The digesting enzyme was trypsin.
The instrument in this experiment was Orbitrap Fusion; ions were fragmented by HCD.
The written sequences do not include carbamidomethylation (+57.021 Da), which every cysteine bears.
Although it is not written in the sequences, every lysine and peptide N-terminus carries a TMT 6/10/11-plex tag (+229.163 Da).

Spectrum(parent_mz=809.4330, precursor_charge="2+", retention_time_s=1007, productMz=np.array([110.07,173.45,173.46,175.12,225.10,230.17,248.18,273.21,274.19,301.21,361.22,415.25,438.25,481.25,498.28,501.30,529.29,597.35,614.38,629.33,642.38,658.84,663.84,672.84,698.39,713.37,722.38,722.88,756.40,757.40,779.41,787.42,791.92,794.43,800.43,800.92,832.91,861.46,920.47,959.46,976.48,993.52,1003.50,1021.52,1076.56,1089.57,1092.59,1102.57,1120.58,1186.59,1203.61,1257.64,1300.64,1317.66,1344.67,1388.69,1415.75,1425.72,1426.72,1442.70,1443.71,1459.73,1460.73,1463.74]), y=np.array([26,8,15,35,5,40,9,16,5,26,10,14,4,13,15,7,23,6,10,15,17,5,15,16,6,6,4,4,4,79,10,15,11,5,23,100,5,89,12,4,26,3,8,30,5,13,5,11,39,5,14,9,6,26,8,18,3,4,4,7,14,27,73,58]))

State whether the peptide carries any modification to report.
No, none to report.

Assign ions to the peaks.
175.12 -> y1 +R, 274.19 -> y2 +V, 361.22 -> y3 +S, 498.28 -> y4 +H, 597.35 -> y5 +V, 698.39 -> y6 +T, 861.46 -> y7 +Y, 976.48 -> y8 +D, 1089.57 -> y9 +I, 1203.61 -> y10 +N, 1317.66 -> y11 +N, 301.21 -> b1 +A, 415.25 -> b2 +N, 529.29 -> b3 +N, 642.38 -> b4 +I, 757.40 -> b5 +D, 920.47 -> b6 +Y, 1021.52 -> b7 +T, 1120.58 -> b8 +V, 1257.64 -> b9 +H, 629.33 -> b9^2, 1344.67 -> b10 +S, 672.84 -> b10^2, 722.38 -> b11^2 +V, 481.25 -> y4-NH3, 959.46 -> y8-NH3, 1186.59 -> y10-NH3, 1300.64 -> y11-NH3, 1003.50 -> b7-H2O, 1102.57 -> b8-H2O, 663.84 -> b10-H2O^2, 1425.72 -> b11-H2O, 1426.72 -> b11-NH3, 713.37 -> b11-H2O^2, 273.21 -> a1, 501.30 -> a3, 614.38 -> a4, 993.52 -> a7, 1092.59 -> a8, 800.43 -> precursor-H2O^2, 800.92 -> precursor-NH3^2, 225.10 -> int(HS), 110.07 -> H immonium, 230.17 -> whole tag, 722.88 -> b11^2 M+1

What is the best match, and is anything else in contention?
ANNIDYTVHSVR (99%)

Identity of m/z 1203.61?
Ion: y10. m/z: 1203.61. Corresponds to the last 10 residues (NIDYTVHSVR), charge 1+.